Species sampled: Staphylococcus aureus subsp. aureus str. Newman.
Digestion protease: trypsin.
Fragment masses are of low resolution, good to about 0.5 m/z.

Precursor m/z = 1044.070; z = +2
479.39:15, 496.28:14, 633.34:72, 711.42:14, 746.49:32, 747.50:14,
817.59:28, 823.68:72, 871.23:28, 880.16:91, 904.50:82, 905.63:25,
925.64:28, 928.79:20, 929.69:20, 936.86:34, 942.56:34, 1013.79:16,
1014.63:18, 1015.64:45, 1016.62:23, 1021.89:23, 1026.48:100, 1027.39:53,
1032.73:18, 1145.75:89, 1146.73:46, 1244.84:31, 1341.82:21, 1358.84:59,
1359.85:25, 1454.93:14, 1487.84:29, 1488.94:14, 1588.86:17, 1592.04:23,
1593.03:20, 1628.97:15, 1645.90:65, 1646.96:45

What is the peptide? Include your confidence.
TNIIGTENVLQSAIHQNVK(+8)
ID confidence: almost certain, 99%
Not ruled out: -

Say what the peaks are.
479.39 y4-NH3 | 496.28 y4 | 633.34 y5 | 711.42 b7-H2O | 746.49 y6 | 747.50 y6 isotope | 817.59 y7 | 823.68 y15++ | 871.23 y16-H2O++ | 880.16 y16++ | 904.50 y8 | 905.63 y8 isotope | 936.86 y17++ | 942.56 b9 | 1014.63 y9-H2O | 1015.64 y9-NH3 | 1016.62 y9-NH3 isotope | 1032.73 y9 | 1145.75 y10 | 1146.73 y10 isotope | 1244.84 y11 | 1341.82 b13 or y12-NH3 | 1358.84 y12 | 1359.85 y12 isotope | 1454.93 b14 | 1487.84 y13 | 1488.94 y13 isotope | 1588.86 y14 | 1592.04 b15 | 1593.03 b15 isotope | 1628.97 y15-NH3 | 1645.90 y15 | 1646.96 y15 isotope

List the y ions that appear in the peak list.
y4, y5, y6, y7, y8, y9, y10, y11, y12, y13, y14, y15, y16 and y17.